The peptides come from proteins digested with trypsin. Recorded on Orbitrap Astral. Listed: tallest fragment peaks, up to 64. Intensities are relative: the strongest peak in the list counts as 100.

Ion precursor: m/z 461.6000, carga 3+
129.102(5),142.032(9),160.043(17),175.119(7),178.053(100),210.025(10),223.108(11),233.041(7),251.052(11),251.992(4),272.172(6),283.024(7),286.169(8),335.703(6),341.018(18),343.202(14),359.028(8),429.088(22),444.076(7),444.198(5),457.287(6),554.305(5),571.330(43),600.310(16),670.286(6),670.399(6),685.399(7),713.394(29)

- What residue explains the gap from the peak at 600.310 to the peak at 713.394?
  The separation is 113.084, consistent with leucine or isoleucine (L/I) at residue mass 113.084.

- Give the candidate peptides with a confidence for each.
  1. TVRENIVNGKPR - very high

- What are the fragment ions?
  175.119: y1 | 272.172: y2 | 286.169: y5^2 | 335.703: y6^2 | 457.287: y4 | 554.305: y5-NH3 | 571.330: y5 | 600.310: b5 | 670.399: y6 | 685.399: a6 | 713.394: b6

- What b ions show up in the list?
  b5 and b6.

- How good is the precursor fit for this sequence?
  Error in ppm: -0.6 (calculated m/z 461.6003).

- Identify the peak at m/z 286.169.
  m/z 286.169: y5^2, the last 5 residues (NGKPR), charge 2+.

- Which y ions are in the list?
  y1, y2, y4, y5 and y6.